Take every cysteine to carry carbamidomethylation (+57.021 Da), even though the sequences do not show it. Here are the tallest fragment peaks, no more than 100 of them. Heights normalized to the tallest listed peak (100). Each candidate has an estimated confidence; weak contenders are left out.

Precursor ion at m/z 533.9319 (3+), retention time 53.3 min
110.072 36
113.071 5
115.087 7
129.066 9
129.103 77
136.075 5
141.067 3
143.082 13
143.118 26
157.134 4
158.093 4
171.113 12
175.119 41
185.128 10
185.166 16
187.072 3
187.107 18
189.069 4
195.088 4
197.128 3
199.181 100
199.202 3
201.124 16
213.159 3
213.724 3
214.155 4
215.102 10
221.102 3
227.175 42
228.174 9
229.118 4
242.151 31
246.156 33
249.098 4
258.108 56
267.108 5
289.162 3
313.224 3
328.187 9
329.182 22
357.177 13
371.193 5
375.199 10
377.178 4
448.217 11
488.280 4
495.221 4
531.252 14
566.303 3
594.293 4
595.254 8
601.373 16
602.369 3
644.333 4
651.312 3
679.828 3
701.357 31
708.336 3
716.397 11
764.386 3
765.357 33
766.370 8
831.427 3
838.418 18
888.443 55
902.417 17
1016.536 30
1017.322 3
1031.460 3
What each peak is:
mz,ion
175.119,y1
110.072,H immonium
765.357,y7
242.151,b3
701.357,y7-CH4SO
838.418,y8-CH4SO
902.417,y8
531.252,y5-CH4SO
448.217,y4
129.066,b2
328.187,int. IVD
595.254,y5
158.093,y1-NH3
644.333,y6-CH4SO
377.178,y3
495.221,int. DLEH
214.155,a3
679.828,y12++
1031.460,y9
708.336,y6
Peptide: AGIVDLEHGIM(+15.99)ASDR (0.99)
Mods: oxidation on M11
Elemental formula: C66H110N20O24S
Matched intensity: 29%
Bond coverage: 10 of 14
Likely co-fragmented peptide: ILAADVKGDDLLEAR (3+, m/z 533.63): b2 227.175, y2 246.156, y3 375.199, y4 488.280, y6 716.397, y7 831.427, y8 888.443, y9 1016.536

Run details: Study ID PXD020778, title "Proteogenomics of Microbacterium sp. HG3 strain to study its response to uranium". Material from Microbacterium sp. was analysed. Conditions of this sample: strain: HG3. Enzyme: trypsin. Which instrument? Q Exactive HF.